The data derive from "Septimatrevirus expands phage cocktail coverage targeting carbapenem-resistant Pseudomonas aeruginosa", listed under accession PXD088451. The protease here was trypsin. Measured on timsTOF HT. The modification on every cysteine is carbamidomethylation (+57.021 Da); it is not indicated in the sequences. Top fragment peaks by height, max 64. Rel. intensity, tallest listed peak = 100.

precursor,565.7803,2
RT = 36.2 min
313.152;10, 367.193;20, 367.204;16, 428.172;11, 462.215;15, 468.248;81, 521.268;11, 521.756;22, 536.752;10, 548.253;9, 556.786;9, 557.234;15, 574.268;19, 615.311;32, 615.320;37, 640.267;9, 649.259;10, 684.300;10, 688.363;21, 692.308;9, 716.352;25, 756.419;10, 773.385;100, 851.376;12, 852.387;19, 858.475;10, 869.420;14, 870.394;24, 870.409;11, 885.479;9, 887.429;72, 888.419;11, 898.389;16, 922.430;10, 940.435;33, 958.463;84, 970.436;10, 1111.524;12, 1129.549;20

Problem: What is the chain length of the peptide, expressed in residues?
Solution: A total of 11 residues.

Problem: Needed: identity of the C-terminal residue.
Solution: K = lysine.

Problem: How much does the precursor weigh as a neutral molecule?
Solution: Using (m/z − 1.00728) × 2, the mass is 1129.546 Da.

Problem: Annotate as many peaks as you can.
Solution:
367.19 y3 +YGK
468.25 y4 +T
615.31 y5 +F
716.35 y6 +T
773.39 y7 +G
887.43 y8 +N
958.46 y9 +A
869.42 y8-H2O
870.39 y8-NH3
940.44 y9-H2O

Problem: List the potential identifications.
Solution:
1. ATANGTFTYGK 0.99

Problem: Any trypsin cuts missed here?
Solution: Zero missed sites.

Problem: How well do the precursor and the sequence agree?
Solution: The theoretical m/z is 565.7775, which gives an error of +5.0 ppm.

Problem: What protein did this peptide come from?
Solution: Uncharacterized protein (A0A6M4B9K2, Pseudomonas phage), residues 394 to 404.